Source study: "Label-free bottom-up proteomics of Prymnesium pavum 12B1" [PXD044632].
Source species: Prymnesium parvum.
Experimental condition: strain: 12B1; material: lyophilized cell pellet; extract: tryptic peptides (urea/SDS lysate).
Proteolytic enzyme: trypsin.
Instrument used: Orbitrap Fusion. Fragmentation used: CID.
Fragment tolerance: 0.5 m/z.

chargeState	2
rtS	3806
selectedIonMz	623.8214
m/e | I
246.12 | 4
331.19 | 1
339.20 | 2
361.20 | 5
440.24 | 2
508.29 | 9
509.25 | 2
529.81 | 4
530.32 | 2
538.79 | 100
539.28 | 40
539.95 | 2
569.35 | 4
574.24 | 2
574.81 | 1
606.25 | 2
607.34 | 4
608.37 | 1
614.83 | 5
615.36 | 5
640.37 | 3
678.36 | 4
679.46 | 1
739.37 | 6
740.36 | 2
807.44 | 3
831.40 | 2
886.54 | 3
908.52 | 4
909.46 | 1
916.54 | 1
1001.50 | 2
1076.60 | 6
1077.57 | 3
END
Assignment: VAPATEAVFDAR (almost certain)
Cleavages seen: 9 of 11; Protein: E1 ubiquitin-activating enzyme (AB1Y20_007179, A0AB34IWQ4); Measured neutral mass: 1245.628 Da; Order taken from the database: P3-A4, A11-R12
Peak labels: 246.12 y2; 339.20 b4; 361.20 y3; 440.24 b5; 508.29 y4; 509.25 y4 13C; 529.81 y10-H2O²⁺; 538.79 y10²⁺; 569.35 b6; 574.24 y11²⁺; 607.34 y5; 608.37 y5 13C; 614.83 parent-H2O²⁺; 640.37 b7; 678.36 y6; 679.46 y6 13C; 739.37 b8; 740.36 b8 13C; 807.44 y7; 886.54 b9; 908.52 y8; 909.46 y8 13C; 1001.50 b10; 1076.60 y10; 1077.57 y10 13C